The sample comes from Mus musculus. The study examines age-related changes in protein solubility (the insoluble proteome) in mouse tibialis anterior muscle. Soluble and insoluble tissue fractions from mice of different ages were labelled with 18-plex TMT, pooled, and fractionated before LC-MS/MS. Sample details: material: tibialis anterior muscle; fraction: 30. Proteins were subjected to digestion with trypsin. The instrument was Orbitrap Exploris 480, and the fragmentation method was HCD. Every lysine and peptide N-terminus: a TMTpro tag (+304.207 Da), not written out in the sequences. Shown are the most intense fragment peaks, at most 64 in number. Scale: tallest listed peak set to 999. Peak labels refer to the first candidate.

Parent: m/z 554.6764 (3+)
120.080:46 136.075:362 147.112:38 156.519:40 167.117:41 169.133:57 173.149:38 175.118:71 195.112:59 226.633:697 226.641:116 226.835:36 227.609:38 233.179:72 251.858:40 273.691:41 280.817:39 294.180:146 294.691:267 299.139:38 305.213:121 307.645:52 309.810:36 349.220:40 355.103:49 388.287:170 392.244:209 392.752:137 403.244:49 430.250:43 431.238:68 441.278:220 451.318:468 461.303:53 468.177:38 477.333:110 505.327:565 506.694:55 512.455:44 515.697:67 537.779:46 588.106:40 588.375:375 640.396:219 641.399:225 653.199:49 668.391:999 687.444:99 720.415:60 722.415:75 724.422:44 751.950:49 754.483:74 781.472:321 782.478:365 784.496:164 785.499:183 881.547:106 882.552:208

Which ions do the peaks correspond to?
451.318 y1 +K, 588.375 y2 +H, 294.691 y2++, 687.444 y3 +V, 784.496 y4 +P, 392.752 y4++, 881.547 y5 +P, 441.278 y5++, 392.244 b1 +S, 505.327 b2 +L, 668.391 b3 +Y, 781.472 b4 +I, 477.333 a2, 640.396 a3, 167.117 int(PP-CO), 195.112 int(PP), 294.180 int(PPV), 431.238 int(PPVH), 136.075 imm(Y), 305.213 intact tag

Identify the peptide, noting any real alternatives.
#1 SLYIPPVHK 0.99